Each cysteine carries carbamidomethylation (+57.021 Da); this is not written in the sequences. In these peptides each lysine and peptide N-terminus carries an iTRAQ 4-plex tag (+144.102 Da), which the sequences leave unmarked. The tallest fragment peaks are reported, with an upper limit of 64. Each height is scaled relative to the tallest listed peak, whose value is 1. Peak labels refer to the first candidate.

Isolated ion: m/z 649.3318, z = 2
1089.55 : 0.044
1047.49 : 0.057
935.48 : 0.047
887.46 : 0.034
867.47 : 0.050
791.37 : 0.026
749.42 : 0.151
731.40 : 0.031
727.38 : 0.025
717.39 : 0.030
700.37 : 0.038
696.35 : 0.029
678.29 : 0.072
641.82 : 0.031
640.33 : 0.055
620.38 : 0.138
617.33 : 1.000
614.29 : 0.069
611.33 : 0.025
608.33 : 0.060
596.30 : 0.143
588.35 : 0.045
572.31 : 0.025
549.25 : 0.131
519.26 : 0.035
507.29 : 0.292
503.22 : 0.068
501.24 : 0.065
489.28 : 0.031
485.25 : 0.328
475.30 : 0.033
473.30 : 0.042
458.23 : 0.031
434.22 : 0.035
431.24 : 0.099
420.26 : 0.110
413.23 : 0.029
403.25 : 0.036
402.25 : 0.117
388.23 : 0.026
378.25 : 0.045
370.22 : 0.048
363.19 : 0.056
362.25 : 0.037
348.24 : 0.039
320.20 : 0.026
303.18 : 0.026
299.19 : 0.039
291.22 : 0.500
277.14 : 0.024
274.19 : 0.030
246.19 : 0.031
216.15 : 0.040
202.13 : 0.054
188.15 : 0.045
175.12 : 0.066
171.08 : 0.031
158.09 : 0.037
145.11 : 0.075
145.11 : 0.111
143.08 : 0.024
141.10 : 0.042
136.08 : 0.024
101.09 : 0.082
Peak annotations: {"y1 +K": 291.22, "y2 +E": 420.26, "y3 +S": 507.29, "y4 +L": 620.38, "y5 +E": 749.42, "y7 +AD": 935.48, "b1 +A": 216.15, "b2 +M[Oxidation]": 363.19, "b3 +A": 434.22, "b4 +D": 549.25, "b5 +E": 678.29, "b6 +L": 791.37, "y1-NH3": 274.19, "y2-H2O": 402.25, "y3-H2O": 489.28, "y5-H2O": 731.40, "b2-CH4SO": 299.19, "b3-CH4SO": 370.22, "b4-CH4SO": 485.25, "b5-CH4SO": 614.29, "b6-CH4SO": 727.38, "a1": 188.15, "parent-CH4SO^2": 617.33, "parent-H2O^2": 640.33}
Candidates: {"AM[Oxidation]ADELSEK": "confident"}
Mods: oxidation on M2
Chemical formula: C48[13C]6H92N12[15N]2O20S
Precursor mass error: +1.2 ppm
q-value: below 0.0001
Taxon: Homo sapiens
Neutral mass: 1296.649 Da
Order not fixed by the main ion series: none

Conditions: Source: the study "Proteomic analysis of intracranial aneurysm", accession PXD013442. Source species: Homo sapiens. Experimental condition: material: brain vessel tissue; groups in itraq mix: control and three intracranial aneurysm subgroups (pooled). The digestion used trypsin. Tandem mass spectra were obtained on LTQ Orbitrap by means of HCD fragmentation.